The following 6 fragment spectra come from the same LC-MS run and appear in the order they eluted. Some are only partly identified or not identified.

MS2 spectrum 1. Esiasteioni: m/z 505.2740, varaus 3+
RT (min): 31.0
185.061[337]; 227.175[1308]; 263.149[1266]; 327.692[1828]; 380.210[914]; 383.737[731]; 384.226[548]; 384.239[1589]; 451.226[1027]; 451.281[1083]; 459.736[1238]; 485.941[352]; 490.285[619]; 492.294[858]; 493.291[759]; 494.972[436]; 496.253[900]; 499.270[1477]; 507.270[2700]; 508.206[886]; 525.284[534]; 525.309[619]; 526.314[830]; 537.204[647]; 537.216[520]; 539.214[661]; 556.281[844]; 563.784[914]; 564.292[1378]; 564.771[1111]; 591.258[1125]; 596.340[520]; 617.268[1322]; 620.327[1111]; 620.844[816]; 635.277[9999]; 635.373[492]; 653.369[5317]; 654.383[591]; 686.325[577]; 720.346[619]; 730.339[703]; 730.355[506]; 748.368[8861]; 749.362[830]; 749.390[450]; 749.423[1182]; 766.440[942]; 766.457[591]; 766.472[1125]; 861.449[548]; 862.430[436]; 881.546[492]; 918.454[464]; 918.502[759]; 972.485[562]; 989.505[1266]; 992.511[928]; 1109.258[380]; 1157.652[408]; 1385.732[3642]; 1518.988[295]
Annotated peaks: nothing assigned
Likeliest peptide: unknown

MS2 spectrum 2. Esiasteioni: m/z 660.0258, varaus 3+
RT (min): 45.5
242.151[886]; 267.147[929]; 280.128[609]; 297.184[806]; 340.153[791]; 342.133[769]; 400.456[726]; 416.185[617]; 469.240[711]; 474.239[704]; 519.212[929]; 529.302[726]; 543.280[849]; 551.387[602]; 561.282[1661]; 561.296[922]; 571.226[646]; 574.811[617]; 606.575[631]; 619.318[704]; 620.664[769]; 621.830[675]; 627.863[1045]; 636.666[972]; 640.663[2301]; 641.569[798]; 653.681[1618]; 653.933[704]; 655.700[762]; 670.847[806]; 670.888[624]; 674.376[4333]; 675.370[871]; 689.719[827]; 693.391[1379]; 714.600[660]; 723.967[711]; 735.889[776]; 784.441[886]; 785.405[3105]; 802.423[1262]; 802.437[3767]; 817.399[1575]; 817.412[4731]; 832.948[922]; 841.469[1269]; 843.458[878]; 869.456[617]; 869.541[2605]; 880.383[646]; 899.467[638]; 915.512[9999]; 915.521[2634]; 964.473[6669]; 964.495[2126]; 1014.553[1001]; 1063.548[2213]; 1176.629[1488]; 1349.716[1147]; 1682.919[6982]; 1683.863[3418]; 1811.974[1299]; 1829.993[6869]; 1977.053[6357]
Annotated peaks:
561.282 y5
674.376 y6 +L
802.437 y7 +Q
1176.629 b10
543.280 y5-H2O
785.405 y7-NH3
621.830 y11-NH3^2
Likeliest peptide: IKSYLNSQKNQLVEEGK
Confidence in the match: 55%
Other contenders: something unlisted, probability 45%

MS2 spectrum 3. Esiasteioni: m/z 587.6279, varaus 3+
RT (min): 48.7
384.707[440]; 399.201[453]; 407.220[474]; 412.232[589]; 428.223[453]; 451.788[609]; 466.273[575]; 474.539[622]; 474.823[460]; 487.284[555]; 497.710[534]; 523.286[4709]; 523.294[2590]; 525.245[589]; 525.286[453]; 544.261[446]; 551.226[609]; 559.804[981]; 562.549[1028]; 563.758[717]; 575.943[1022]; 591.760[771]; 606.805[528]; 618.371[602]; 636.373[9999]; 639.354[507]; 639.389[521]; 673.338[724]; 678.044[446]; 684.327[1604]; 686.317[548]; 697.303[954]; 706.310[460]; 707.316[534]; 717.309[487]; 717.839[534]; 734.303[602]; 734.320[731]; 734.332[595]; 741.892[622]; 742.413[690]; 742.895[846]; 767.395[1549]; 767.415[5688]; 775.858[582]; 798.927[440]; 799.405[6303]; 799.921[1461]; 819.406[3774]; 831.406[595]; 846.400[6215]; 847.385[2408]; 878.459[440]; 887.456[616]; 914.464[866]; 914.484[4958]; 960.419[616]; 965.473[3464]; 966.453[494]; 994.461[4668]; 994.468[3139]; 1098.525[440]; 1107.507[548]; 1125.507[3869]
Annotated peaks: nothing assigned
Likeliest peptide: unassigned

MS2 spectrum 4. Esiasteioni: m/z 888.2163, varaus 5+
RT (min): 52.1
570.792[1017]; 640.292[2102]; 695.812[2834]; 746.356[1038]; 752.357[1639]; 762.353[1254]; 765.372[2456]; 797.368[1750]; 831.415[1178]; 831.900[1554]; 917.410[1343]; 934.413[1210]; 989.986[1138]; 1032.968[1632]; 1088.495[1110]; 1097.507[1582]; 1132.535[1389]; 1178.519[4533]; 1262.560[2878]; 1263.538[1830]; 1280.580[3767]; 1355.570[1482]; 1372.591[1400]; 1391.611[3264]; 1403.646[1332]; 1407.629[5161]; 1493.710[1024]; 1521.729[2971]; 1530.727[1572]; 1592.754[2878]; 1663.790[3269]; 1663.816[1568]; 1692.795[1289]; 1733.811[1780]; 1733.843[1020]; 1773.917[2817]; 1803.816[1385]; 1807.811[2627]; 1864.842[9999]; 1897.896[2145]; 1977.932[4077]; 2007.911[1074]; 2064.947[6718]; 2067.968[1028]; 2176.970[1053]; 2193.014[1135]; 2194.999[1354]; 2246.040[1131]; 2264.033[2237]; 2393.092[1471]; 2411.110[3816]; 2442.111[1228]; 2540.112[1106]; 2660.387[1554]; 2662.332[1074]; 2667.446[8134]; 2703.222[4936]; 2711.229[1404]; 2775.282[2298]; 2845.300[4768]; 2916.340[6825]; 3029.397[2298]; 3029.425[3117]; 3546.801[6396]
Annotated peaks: nothing assigned
Likeliest peptide: unknown

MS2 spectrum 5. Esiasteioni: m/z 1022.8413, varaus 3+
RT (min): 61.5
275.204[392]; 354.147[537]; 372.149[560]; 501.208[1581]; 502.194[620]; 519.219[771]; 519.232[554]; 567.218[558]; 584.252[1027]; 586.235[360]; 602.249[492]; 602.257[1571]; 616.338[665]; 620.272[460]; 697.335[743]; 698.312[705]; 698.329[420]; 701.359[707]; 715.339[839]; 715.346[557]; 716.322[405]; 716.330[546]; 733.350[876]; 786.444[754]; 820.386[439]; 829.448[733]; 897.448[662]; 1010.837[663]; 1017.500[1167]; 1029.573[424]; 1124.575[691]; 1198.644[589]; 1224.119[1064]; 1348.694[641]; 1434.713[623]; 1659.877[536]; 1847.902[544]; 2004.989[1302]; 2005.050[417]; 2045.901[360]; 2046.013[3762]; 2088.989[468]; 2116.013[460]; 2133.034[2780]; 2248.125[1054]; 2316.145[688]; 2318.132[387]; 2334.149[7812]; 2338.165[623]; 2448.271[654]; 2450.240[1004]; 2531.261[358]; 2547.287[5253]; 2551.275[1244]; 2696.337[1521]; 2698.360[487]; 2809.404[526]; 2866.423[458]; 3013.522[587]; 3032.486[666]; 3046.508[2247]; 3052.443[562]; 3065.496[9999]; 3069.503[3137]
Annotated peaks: nothing assigned
Likeliest peptide: no confident match
Seems to contain ions of: EAGNFTISLEGTEGLFSNGQAIYLYDKK, charge 3, m/z 1022.51; its peaks: b4 372.149, b5 519.219, b7 733.350, b8 820.386, y6 829.448, y10 1198.644, y14 1659.877, y23 2547.287

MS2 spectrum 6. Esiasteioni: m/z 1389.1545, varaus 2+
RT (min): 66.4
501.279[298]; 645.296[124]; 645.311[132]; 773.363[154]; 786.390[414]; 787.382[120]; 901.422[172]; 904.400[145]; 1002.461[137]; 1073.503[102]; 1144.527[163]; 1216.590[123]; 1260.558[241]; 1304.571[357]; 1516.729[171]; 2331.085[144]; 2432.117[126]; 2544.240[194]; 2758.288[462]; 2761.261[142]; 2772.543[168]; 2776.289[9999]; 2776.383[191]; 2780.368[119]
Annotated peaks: nothing assigned
Likeliest peptide: unidentified
Seems to contain ions of: NMVTGAAQMDGAILVC[+57.0215]AATDGPMPQTR, charge 2, m/z 1388.65; its peaks: y4 501.279, b8 773.363, y7 786.390, y8 901.422, b9 904.400, y9 1002.461, y10 1073.503, y12 1304.571, y14 1516.729, y23 2331.085

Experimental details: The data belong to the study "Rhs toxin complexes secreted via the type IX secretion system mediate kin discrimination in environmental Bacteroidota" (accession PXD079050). Species of origin: Chryseobacterium nematophagum. Conditions of this sample: material: culture supernatant (secreted proteins); genotype: wild type; time: overnight culture; extract: TCA precipitation. The proteins underwent trypsin digestion. These spectra were measured on timsTOF HT.